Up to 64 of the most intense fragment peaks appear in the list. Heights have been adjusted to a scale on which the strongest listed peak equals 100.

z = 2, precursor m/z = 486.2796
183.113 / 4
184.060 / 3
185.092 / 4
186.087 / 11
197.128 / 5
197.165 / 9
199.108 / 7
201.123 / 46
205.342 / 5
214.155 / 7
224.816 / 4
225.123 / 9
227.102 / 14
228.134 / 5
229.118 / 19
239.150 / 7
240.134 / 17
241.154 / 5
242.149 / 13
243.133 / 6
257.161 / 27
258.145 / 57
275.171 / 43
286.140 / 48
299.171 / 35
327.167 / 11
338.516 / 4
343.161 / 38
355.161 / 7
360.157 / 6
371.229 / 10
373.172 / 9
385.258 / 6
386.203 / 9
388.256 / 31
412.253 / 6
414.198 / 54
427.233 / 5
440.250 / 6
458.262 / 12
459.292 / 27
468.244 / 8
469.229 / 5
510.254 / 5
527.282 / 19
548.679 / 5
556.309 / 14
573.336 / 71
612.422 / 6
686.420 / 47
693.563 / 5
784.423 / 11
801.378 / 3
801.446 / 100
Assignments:
ion	m/z
y2	275.171
y3	388.256
y4	459.292
y5	573.336
y6	686.420
y7	801.446
b3	286.140
y2-H2O	257.161
y3-NH3	371.229
y5-NH3	556.309
y7-NH3	784.423
a3	258.145
internal NA	186.087
internal LD-CO	201.123
internal LQ-CO	214.155
internal IN	228.134
internal LD	229.118
internal LQ	242.149
internal INA	299.171
internal DIN	343.161
internal INAL	412.253
internal DINA	414.198
internal NALQ	427.233
Sequence: GLDINALQK (99%)
Monoisotopic mass: 970.5447 Da
Backbone bonds with an ion: 6 of 8
Protein match: Transcription termination factor Rho (rho, Q8KFQ8)
Organism: Chlorobaculum tepidum

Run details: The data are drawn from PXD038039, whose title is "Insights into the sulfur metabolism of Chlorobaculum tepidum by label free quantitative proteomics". Sample organism: Chlorobaculum tepidum TLS. For digestion, trypsin was used. Peptides were fragmented with HCD.